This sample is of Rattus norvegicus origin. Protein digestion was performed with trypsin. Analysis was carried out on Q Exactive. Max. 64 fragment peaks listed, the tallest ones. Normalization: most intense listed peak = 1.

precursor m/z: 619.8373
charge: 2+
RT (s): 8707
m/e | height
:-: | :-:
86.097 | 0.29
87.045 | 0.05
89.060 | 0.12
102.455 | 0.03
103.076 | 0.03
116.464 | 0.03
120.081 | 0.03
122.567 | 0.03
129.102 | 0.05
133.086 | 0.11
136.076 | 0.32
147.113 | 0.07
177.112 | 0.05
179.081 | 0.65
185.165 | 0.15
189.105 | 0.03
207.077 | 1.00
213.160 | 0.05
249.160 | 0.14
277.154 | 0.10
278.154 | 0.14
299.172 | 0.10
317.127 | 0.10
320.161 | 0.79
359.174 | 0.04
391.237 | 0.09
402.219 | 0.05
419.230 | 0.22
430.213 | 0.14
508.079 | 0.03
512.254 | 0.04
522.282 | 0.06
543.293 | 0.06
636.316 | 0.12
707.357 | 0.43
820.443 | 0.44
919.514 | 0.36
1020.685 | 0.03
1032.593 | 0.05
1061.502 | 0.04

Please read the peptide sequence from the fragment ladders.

The precursor sits at m/z 619.8373 with charge 2+, so the neutral mass is 1237.660 Da.

y series, read from the C-terminus, beginning at water plus a proton (19.018):
y1 147.113: +128.095 = K
y2 278.154: +131.041 = M
y3 391.237: +113.083 = L/I
y4 522.282: +131.045 = M
y5 636.316: +114.034 = N
y6 707.357: +71.041 = A
y7 820.443: +113.086 = L/I
y8 919.514: +99.071 = V
y9 1032.593: +113.079 = L/I
The gap from the last y ion to the whole peptide (MH+) is 206.07, which corresponds to Y with the terminal +43.01

b ions, from the N-terminus, starting at a proton (1.007):
b1 207.077: +206.070 = Y with the terminal +43.01
b2 320.161: +113.084 = L/I
b3 419.230: +99.069 = V

Answer: the peptide is (carb)-YLVLANMLMK, with calculated mass 1237.656 Da. The steps do not tell L from I, so the letters chosen there are not shown by the ladders.

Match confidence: very likely
Peak identities:
  147.113 y1+
  278.154 y2+
  391.237 y3+
  522.282 y4+
  636.316 y5+
  707.357 y6+
  820.443 y7+
  919.514 y8+
  1032.593 y9+
  207.077 b1+
  320.161 b2+
  419.230 b3+
  129.102 y1-H2O+
  179.081 a1+
  185.165 int(LV-CO)
  213.160 int(LV)
  299.172 int(LAN)
  317.127 int(ANM)
  359.174 int(NML)
  430.213 int(LANM)
  86.097 immonium L/I
  136.076 immonium Y